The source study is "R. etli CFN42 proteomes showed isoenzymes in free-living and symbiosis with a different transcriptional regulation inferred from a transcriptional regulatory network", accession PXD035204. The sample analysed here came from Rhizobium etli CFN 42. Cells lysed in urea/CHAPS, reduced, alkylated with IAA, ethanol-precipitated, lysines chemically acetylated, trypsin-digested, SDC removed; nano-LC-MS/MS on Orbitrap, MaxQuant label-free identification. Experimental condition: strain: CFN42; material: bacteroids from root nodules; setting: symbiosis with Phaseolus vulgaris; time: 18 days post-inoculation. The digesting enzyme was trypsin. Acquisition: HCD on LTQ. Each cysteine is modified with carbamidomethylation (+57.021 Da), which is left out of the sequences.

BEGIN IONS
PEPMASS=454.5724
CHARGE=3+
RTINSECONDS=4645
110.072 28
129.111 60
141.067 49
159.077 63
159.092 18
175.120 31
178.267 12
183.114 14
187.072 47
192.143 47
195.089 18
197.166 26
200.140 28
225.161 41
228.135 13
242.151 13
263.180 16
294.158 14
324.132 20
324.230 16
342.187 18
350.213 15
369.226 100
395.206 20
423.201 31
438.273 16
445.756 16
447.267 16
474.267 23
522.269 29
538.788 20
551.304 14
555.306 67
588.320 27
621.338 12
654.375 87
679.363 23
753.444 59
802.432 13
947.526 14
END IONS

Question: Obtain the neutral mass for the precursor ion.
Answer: Taking the proton mass 1.00728 off the m/z and then multiplying by 3 gives 1360.695 Da.

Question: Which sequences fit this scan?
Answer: GEVEGHVVWPPR
Confidence: 0.99

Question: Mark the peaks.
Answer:
175.120 y1
369.226 y3
555.306 y4
654.375 y5
753.444 y6
445.756 y7^2+
947.526 y8
474.267 y8^2+
538.788 y9^2+
588.320 y10^2+
187.072 b2
159.077 a2
195.089 internal GH
294.158 internal GHV
324.132 internal EGH
423.201 internal VEGH
110.072 imm. H
159.092 imm. W